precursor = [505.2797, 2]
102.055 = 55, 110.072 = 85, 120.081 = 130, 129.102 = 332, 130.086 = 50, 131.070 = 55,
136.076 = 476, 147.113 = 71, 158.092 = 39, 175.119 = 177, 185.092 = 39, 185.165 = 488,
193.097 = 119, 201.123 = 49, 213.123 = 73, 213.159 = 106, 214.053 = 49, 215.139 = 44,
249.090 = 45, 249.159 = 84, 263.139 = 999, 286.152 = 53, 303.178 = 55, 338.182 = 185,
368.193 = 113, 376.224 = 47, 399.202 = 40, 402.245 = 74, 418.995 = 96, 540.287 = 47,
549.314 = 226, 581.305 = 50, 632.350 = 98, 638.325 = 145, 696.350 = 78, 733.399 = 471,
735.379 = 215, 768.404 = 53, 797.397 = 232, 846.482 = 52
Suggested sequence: VITM[+15.9949]FVQR
Match confidence: firm
Close rivals: none in contention
Modified residues: oxidation on M4
Mass error: +2.2 ppm
Intensity explained: 39%
Bond coverage: 6 of 7
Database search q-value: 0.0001
Protein match: X-ray repair cross-complementing protein 5 (XRCC5, P13010)
Residues: 37-44
Precursor neutral mass: 1008.545 Da
Order taken from the database: V1-I2
Assignments:
102.055 = 55 <unassigned>, 110.072 = 85 <unassigned>, 120.081 = 130 <imm. F>, 129.102 = 332 <unassigned>, 130.086 = 50 <unassigned>, 131.070 = 55 <unassigned>,
136.076 = 476 <unassigned>, 147.113 = 71 <unassigned>, 158.092 = 39 <y1-17>, 175.119 = 177 <y1>, 185.092 = 39 <unassigned>, 185.165 = 488 <a2>,
193.097 = 119 <unassigned>, 201.123 = 49 <unassigned>, 213.123 = 73 <unassigned>, 213.159 = 106 <b2>, 214.053 = 49 <unassigned>, 215.139 = 44 <unassigned>,
249.090 = 45 <unassigned>, 249.159 = 84 <unassigned>, 263.139 = 999 <unassigned>, 286.152 = 53 <y2-17>, 303.178 = 55 <y2>, 338.182 = 185 <unassigned>,
368.193 = 113 <unassigned>, 376.224 = 47 <unassigned>, 399.202 = 40 <y6(2+)>, 402.245 = 74 <y3>, 418.995 = 96 <unassigned>, 540.287 = 47 <unassigned>,
549.314 = 226 <y4>, 581.305 = 50 <unassigned>, 632.350 = 98 <y5-64>, 638.325 = 145 <unassigned>, 696.350 = 78 <y5>, 733.399 = 471 <y6-64>,
735.379 = 215 <unassigned>, 768.404 = 53 <unassigned>, 797.397 = 232 <y6>, 846.482 = 52 <y7-64>

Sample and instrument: Source organism: Homo sapiens. Proteolysis: trypsin. Spectra were acquired by HCD fragmentation; the instrument was Q Exactive.